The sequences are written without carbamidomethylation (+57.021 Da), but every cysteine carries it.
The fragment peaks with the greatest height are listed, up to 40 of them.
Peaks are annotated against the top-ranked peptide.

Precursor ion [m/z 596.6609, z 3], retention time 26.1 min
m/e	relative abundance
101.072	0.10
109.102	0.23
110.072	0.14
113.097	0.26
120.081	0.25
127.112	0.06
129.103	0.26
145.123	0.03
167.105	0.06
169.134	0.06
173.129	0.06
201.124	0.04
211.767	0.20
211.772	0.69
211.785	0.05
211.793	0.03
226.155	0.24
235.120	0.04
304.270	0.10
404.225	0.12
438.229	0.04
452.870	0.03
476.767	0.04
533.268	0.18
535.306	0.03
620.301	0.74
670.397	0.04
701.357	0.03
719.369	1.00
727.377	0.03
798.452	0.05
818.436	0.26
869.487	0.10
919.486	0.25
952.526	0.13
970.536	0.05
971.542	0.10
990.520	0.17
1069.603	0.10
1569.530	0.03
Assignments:
- y3, 404.225
- y4, 533.268
- y5, 620.301
- y6, 719.369
- y7, 818.436
- y8, 919.486
- y9, 990.520
- b2, 226.155
- b6, 670.397
- b7, 798.452
- b8, 869.487
- b9, 970.536
- b10, 1069.603
- b10 2+, 535.306
- y6-H2O, 701.357
- b9-H2O, 952.526
- b9-H2O 2+, 476.767
- VT-CO internal, 173.129
- VT internal, 201.124
- imm. Q, 101.072
- imm. F, 120.081
Putative peptide: PKPVTFQATVVSEQTR, 99%
PTMs: none; Elemental formula: C79H130N22O25; Calculated mass: 1786.9577 Da; Source protein: BRCA2-interacting transcriptional repressor EMSY (EMSY, Q7Z589); Protein positions: 670-685; Taxon: Homo sapiens; Precursor neutral mass: 1786.961 Da

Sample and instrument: Organism of origin: Homo sapiens. The sample: strain: U2OS; material: cells; extract: SUMO-modified peptides enriched; method: Q Exactive HF, fractionated; fraction: fraction 6. The protease used was trypsin. Fragmentation type: HCD.